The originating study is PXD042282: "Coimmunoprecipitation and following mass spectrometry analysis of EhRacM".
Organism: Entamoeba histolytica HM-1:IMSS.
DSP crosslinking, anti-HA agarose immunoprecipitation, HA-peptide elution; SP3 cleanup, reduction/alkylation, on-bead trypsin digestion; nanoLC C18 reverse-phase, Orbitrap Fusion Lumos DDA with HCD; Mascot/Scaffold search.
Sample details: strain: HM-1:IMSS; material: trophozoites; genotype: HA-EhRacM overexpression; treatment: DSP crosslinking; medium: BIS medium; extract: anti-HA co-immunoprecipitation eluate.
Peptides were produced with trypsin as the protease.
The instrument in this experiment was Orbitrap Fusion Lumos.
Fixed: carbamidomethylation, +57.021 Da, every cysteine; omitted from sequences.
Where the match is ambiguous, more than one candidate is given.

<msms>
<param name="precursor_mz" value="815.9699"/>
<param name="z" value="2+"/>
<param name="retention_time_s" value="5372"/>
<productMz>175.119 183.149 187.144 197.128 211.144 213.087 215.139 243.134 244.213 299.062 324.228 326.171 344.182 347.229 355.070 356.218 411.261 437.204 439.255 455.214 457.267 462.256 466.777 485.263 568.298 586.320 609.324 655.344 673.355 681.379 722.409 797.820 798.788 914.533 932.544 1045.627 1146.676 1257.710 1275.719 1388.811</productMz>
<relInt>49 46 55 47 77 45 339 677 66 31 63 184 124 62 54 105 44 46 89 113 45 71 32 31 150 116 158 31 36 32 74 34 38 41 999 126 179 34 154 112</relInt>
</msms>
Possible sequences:
1) IEIETIPLIFDSLK (0.99)
Theoretical neutral mass: 1629.9229 Da
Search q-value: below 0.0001
Protein: Sec7 domain protein (EHI_048270, C4M4B7)
Measured neutral mass: 1629.925 Da
Residues whose order the peaks leave open: I1-E2, P7-L8, S12-K14
Fragment annotation: 183.15: int IP-CO | 211.14: int IP | 215.14: a2 | 243.13: b2 | 324.23: int IPL | 326.17: int IET-H2O | 344.18: int IET | 347.23: y3 | 356.22: b3 | 457.27: a4 | 462.26: y4 | 466.78: y8++ | 485.26: b4 | 568.30: b5-H2O | 586.32: int PLIFD | 609.32: y5 | 673.36: int PLIFDS | 681.38: b6-H2O | 722.41: y6 | 914.53: y8-H2O | 932.54: y8 | 1045.63: y9 | 1146.68: y10 | 1257.71: y11-H2O | 1275.72: y11 | 1388.81: y12